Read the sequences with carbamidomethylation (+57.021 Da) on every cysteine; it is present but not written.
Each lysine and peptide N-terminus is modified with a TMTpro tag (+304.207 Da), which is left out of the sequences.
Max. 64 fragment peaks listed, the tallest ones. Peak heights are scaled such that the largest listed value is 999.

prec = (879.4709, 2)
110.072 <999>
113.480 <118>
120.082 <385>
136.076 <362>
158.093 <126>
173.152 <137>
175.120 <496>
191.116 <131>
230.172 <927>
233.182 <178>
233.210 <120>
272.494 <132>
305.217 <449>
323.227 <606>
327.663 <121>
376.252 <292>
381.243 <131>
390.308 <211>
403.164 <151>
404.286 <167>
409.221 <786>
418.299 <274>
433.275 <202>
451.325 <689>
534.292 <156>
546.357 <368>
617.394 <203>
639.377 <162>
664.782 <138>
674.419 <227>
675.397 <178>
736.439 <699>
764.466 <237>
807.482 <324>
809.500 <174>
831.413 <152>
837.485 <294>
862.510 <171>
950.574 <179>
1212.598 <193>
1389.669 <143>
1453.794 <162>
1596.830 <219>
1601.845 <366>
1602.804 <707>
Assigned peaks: y1 +R = 175.120, y3 +YA = 409.221, y7 = 831.413, b1 +A = 376.252, b2 +G = 433.275, b3 +I = 546.357, b4 +A = 617.394, b5 +F = 764.466, y1-NH3 = 158.093, Imm-H = 110.072, Imm-F = 120.082, Imm-Y = 136.076, tag ion = 305.217
Top candidate: AGIAFYHLGDYAR, probability 99%
Molecular formula: C76[13C]7H121N19[15N]2O21 | Mass error: +2.9 ppm | Explained intensity: 37% | Backbone bonds with an ion: 8 of 12 | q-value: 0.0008 | From protein: Tetratricopeptide repeat protein 9B (Ttc9b, Q9D6E4) | Protein positions: 175-187 | Residues the ladder does not order: H7-D10, Y11-A12

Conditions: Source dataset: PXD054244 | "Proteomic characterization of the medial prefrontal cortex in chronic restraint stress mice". Source species: Mus musculus. Peptides were produced with trypsin as the protease. Instrument of acquisition: Orbitrap Fusion Lumos.